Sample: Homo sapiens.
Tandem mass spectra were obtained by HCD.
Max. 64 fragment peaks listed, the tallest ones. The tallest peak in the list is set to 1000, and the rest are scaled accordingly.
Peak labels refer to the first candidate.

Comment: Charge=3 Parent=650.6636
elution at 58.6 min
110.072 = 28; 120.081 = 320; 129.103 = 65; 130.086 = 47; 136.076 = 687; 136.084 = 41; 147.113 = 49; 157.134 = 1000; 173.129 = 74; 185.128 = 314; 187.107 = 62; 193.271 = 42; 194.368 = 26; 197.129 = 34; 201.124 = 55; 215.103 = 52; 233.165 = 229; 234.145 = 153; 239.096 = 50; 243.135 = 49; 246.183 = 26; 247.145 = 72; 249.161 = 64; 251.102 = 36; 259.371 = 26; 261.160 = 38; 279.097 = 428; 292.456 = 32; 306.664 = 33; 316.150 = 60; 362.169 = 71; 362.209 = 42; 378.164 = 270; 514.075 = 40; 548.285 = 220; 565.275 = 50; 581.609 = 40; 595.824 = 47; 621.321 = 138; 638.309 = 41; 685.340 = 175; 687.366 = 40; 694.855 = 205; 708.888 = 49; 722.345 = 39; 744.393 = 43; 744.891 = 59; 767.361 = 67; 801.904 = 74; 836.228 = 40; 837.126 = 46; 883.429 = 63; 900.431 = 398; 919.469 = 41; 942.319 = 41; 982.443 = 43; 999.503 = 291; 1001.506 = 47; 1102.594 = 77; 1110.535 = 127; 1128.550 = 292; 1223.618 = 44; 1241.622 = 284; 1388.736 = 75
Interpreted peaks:
- imm(H), 110.072
- imm(F), 120.081
- y1-H2O, 129.103
- y1-NH3, 130.086
- imm(Y), 136.076
- y1, 147.113
- a2, 157.134
- b2, 185.128
- int(VS), 187.107
- int(DV), 215.103
- int(FL-CO), 233.165
- y2, 234.145
- int(LE), 243.135
- int(VF), 247.145
- int(YD-CO), 251.102
- int(FL), 261.160
- int(YD), 279.097
- int(EVS), 316.150
- y3, 362.209
- y4, 548.285
- y10(2+), 621.321
- y5, 685.340
- y11(2+), 694.855
- y12(2+), 744.393
- y12(2+) M+1, 744.891
- y13(2+), 801.904
- y14(2+), 883.429
- y7, 900.431
- y8, 999.503
- y9-H2O, 1110.535
- y9, 1128.550
- y10-H2O, 1223.618
- y10, 1241.622
Sequences that fit:
- ALYDVFLEVSQHWQSK 0.99
Mods: none
Calculated monoisotopic mass: 1948.9683 Da
Matched intensity: 79%
Bonds covered: 13 of 15
Organism: Homo sapiens
Stretches of unproven order: A1-L2, S10-Q11